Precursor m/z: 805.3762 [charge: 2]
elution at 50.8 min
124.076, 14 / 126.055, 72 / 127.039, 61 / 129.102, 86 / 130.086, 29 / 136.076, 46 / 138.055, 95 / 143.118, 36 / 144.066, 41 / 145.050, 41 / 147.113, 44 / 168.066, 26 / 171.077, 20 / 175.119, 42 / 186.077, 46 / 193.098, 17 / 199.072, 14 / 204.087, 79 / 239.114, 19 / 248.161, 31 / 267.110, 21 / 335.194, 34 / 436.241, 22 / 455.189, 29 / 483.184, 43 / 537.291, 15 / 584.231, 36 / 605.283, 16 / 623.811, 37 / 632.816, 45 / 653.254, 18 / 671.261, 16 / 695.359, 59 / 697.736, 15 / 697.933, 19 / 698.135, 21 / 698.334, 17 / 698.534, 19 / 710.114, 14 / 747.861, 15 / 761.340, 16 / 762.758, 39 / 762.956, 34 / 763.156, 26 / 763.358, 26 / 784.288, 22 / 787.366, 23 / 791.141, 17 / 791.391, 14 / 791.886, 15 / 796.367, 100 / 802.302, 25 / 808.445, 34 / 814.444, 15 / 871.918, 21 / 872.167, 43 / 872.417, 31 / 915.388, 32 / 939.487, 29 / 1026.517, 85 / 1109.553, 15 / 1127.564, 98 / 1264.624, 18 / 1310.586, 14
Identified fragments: 147.113 -> y1 +K, 248.161 -> y2 +T, 335.194 -> y3 +S, 436.241 -> y4 +T, 537.291 -> y5 +T, 695.359 -> y7 +GT, 808.445 -> y8 +I, 939.487 -> y9 +M, 1026.517 -> y10 +S, 1127.564 -> y11 +T, 1264.624 -> y12 +H, 632.816 -> y12²⁺, 747.861 -> y14²⁺ +TE, 483.184 -> b4, 584.231 -> b5 +T, 671.261 -> b6 +S, 802.302 -> b7 +M, 915.388 -> b8 +I, 129.102 -> y1-H2O, 130.086 -> y1-NH3, 1109.553 -> y11-H2O, 623.811 -> y12-H2O²⁺, 199.072 -> b2-H2O, 653.254 -> b6-H2O, 784.288 -> b7-H2O, 455.189 -> a4, 796.367 -> precursor-H2O²⁺, 239.114 -> internal HT, 267.110 -> internal EH
Best hit: DTEHTSMIGTTTSTK
ID confidence: 0.99
Lower-ranked matches: none in contention
PTMs: none; Formula: C64H108N18O28S; Monoisotopic mass: 1608.7301 Da; Explained intensity: 49%; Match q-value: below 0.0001; Protein match: Titin-like protein (Bmtitin1, Q8T102); Position in protein: 51-65; Taxon: Bombyx mori; Order taken from the database: T2-E3, G9-T10

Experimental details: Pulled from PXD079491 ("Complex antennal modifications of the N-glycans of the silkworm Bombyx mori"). The sample material stems from Bombyx mori. Sample details: extract: HILIC glycopeptide enrichment, trypsin in-solution digest. The digest was prepared with trypsin. Spectra from Q Exactive HF, fragmentation method HCD.